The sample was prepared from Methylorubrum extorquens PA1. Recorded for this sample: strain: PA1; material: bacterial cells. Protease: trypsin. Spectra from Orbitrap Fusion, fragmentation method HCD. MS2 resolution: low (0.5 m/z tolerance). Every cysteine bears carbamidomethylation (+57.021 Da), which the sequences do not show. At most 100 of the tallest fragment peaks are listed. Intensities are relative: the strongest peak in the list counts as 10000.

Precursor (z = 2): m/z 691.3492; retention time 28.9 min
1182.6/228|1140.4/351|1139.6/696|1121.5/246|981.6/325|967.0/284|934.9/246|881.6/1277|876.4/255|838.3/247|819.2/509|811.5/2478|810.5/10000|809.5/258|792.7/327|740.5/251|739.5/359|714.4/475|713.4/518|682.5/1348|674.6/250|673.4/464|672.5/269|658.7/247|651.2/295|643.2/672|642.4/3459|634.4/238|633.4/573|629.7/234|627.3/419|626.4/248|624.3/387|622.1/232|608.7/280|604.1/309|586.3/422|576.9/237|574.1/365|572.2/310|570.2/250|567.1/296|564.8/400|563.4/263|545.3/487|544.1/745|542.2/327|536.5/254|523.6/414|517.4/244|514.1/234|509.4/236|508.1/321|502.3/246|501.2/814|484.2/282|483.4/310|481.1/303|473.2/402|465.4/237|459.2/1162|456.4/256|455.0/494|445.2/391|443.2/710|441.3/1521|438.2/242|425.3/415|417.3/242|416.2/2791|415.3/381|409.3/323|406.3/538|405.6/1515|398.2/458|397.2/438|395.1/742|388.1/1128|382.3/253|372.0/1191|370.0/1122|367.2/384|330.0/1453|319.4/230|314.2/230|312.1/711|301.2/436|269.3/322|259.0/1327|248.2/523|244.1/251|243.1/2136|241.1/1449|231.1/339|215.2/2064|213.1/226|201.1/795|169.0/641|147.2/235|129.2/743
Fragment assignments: 147.2 -> y1; 248.2 -> y2; 416.2 -> y4; 642.4 -> y6; 713.4 -> y7; 810.5 -> y8; 405.6 -> y8^2; 881.6 -> y9; 441.3 -> y9^2; 1139.6 -> y11; 243.1 -> b2; 372.0 -> b3; 501.2 -> b4; 572.2 -> b5; 301.2 -> y3-H2O; 624.3 -> y6-H2O; 1121.5 -> y11-H2O; 651.2 -> b6-H2O; 215.2 -> a2; 473.2 -> a4; 682.5 -> p-H2O^2; 417.3 -> y4+i; 502.3 -> b4+i; 643.2 -> y6+i; 811.5 -> y8+i; 1140.4 -> y11+i
Plausible peptides:
1. IEEEAPAPEPATK, probability 99%
Modifications: none
Precursor error: +4.8 ppm
From protein: MucR family transcriptional regulator (BK022_02285, A0A1S1PA01)
Protein positions: 142-154
Organism: Methylorubrum extorquens